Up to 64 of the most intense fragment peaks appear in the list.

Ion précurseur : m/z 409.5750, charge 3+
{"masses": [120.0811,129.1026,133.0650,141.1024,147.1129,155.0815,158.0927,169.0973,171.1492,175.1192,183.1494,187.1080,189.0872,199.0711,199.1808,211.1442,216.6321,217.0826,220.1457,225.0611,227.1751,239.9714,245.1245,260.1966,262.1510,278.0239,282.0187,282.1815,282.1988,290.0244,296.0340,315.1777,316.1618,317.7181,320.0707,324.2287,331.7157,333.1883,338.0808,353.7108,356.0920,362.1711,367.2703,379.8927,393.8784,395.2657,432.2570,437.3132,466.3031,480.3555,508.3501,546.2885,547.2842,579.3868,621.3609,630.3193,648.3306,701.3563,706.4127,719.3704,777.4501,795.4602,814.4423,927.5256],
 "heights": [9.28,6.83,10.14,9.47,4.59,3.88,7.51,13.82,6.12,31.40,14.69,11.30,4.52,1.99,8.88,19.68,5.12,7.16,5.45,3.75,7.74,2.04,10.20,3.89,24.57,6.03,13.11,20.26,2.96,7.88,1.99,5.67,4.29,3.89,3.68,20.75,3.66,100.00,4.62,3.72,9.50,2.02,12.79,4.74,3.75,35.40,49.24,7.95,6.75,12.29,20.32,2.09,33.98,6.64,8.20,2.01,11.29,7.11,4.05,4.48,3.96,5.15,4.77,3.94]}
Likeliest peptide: APILIATDVASR
Estimated confidence: high
Elemental formula: C54H95N15O17 | Monoisotopic mass: 1225.7030 Da | Precursor mass error: +0.1 ppm | Matched intensity: 77% | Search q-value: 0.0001
Fragment assignments: 175.1192 = y1 | 262.1510 = y2 | 333.1883 = y3 | 432.2570 = y4 | 216.6321 = y4++ | 547.2842 = y5 | 648.3306 = y6 | 719.3704 = y7 | 169.0973 = b2 | 282.1815 = b3 | 395.2657 = b4 | 508.3501 = b5 | 579.3868 = b6 | 795.4602 = b8 | 158.0927 = y1-NH3 | 245.1245 = y2-NH3 | 315.1777 = y3-H2O | 316.1618 = y3-NH3 | 630.3193 = y6-H2O | 701.3563 = y7-H2O | 814.4423 = y8-H2O | 927.5256 = y9-H2O | 777.4501 = b8-H2O | 141.1024 = a2 | 367.2703 = a4 | 480.3555 = a5 | 183.1494 = int. PI-CO | 189.0872 = int. TD-CO | 199.0711 = int. TD-H2O | 199.1808 = int. IL-CO | 211.1442 = int. PI | 217.0826 = int. TD | 227.1751 = int. IL | 324.2287 = int. PIL | 437.3132 = int. PILI

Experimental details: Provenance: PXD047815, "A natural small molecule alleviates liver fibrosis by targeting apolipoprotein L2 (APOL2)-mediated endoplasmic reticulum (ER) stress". Source organism: Homo sapiens. The sample: strain: LX-2; material: cell lysate; treatment: TGF-β1. Enzyme: trypsin. MS2 spectra: HCD, acquired on Q Exactive.